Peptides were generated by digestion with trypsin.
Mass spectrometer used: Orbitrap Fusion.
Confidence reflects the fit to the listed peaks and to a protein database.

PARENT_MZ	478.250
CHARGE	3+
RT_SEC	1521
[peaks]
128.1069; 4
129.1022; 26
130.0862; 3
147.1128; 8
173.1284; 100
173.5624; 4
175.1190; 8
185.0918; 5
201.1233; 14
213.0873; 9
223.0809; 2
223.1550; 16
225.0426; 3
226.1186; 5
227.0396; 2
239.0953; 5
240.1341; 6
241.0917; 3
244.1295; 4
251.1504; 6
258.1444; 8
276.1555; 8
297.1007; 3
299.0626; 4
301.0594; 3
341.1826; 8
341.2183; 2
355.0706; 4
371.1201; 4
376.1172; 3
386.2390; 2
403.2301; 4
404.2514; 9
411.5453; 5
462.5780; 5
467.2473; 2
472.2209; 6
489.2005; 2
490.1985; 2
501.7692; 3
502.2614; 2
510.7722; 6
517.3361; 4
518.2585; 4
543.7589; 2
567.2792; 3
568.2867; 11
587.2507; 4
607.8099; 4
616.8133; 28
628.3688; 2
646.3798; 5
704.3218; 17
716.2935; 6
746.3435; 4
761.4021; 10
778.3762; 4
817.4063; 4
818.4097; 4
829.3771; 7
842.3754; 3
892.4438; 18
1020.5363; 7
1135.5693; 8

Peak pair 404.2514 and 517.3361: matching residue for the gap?
The interval measures 113.0847 and matches leucine or isoleucine (L/I), residue mass 113.0841.

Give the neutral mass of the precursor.
That works out to 1431.728 Da: (m/z − 1.00728) × 3.

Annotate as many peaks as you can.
{"147.11": "y1", "276.16": "y2", "404.25": "y3", "517.34": "y4", "646.38": "y5", "761.40": "y6", "892.44": "y7", "1020.54": "y8", "510.77": "y8 2+", "1135.57": "y9", "568.29": "y9 2+", "616.81": "y10 2+", "411.55": "y10 3+", "201.12": "b2", "129.10": "y1-H2O", "130.09": "y1-NH3", "258.14": "y2-H2O", "386.24": "y3-H2O", "628.37": "y5-H2O", "501.77": "y8-H2O 2+", "502.26": "y8-NH3 2+", "607.81": "y10-H2O 2+", "173.13": "a2", "185.09": "internal-PD-CO", "213.09": "internal-PD", "244.13": "internal-DK", "341.18": "internal-PDK", "376.12": "internal-MDE", "472.22": "internal-PDKM", "489.20": "internal-MDEI", "490.20": "internal-DKMD", "587.25": "internal-PDKMD", "716.29": "internal-PDKMDE"}

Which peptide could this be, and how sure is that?
1. TVPDKMDEIKEK [very strong, 99%]